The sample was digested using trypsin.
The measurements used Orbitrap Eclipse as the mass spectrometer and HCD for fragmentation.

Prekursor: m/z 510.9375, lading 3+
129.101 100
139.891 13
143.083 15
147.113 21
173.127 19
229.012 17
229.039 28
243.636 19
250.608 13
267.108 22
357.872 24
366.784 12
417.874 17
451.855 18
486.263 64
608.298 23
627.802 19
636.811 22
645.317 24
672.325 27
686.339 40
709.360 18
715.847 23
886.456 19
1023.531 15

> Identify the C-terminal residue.
Lysine, written K.

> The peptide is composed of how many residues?
A total of 14 residues.

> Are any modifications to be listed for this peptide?
The answer is no.

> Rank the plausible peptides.
LKEHHTVEAPGGQK
Certainty: 0.99
Could also be: -

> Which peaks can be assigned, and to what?
y1-H2O: 129.101
y1: 147.113
y5++: 243.636
y5: 486.263
y12-NH3++: 636.811
y12++: 645.317
y7: 686.339
y13++: 709.360
y9: 886.456
y10: 1023.531